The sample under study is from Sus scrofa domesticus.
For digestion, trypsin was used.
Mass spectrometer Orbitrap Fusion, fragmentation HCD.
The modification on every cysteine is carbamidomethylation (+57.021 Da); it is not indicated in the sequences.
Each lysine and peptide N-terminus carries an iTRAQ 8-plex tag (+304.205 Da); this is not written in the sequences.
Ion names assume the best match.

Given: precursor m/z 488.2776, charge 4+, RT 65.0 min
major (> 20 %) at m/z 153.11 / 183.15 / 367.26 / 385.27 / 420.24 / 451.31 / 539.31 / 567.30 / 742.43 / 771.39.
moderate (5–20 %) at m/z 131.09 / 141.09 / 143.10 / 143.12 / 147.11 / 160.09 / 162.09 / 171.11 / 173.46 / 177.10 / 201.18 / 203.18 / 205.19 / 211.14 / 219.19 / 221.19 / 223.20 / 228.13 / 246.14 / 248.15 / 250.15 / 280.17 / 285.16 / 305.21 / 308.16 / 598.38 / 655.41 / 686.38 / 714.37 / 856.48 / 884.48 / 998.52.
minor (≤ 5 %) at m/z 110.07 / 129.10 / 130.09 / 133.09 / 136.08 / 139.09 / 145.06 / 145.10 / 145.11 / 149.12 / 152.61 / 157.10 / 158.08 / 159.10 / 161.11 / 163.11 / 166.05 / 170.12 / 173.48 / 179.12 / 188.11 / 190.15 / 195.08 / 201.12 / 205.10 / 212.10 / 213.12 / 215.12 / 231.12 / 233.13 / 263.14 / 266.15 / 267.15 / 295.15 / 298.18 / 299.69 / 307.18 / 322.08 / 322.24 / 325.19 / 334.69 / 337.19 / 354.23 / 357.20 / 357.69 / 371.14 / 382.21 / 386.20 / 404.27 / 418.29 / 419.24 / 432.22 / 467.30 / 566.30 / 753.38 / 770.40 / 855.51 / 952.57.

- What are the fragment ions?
  143.12  internal-GI-CO
145.06  internal-SG
171.11  internal-GI
177.10  internal-FG-CO
183.15  internal-PI-CO
201.12  internal-IS
205.10  internal-FG
211.14  internal-PI
212.10  internal-NP
228.13  internal-IN
280.17  internal-PIS-H2O
285.16  internal-GIN
298.18  internal-PIS
299.69  y2 2+
305.21  intact tag
382.21  internal-GINP
420.24  b1
432.22  internal-FGIN
451.31  y1
539.31  a2
567.30  b2
598.38  y2
655.41  y3
686.38  a3
714.37  b3
742.43  y4
753.38  b4-H2O
771.39  b4
855.51  y5
856.48  a5
884.48  b5
952.57  y6
998.52  b6

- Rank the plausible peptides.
  1. DFFGINPISGFK 0.99

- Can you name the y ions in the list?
  y1, y2, y3, y4, y5 and y6.

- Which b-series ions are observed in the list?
  b1, b2, b3, b4, b5 and b6.